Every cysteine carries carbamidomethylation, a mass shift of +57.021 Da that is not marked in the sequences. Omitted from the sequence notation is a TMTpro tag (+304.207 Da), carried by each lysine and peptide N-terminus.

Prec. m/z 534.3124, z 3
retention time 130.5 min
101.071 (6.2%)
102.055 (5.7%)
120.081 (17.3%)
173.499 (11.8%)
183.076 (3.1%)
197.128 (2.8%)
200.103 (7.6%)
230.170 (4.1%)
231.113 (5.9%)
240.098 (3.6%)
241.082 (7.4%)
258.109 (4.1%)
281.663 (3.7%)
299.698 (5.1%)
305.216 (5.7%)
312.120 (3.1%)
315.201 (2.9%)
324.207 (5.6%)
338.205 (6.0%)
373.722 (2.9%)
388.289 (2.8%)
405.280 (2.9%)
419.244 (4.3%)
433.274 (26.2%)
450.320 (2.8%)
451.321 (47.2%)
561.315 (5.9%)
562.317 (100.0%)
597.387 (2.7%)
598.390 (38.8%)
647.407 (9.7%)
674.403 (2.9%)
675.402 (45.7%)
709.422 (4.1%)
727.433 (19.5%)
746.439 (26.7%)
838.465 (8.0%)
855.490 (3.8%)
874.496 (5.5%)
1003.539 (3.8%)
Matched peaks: 562.317 is b2; 451.321 is y1; 675.402 is b3; 598.390 is y2; 746.439 is b4; 433.274 is b1; 727.433 is y3; 120.081 is imm F; 647.407 is a3; 838.465 is y4-NH3; 200.103 is internal AQ; 101.071 is imm Q; 305.216 is tag ion; 102.055 is imm E; 874.496 is b5; 299.698 is y2^2; 419.244 is y4-H2O^2; 258.109 is internal QE; 709.422 is y3-H2O; 1003.539 is b6; 855.490 is y4; 240.098 is internal QE-H2O; 405.280 is a1
Best candidate: QEIAQEFK
Chance of being right: 0.99
PTMs: only the fixed ones | Calculated mass: 1599.9118 Da | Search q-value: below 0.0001 | Protein match: Annexin A5 (Anxa5, P48036) | Residues whose order the peaks leave open: none

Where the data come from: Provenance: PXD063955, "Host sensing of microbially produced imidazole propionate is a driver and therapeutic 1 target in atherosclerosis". The sample comes from Mus musculus. Proteolytic enzyme: trypsin. Mass spectrometer: Orbitrap Fusion. Fragmentation method: HCD.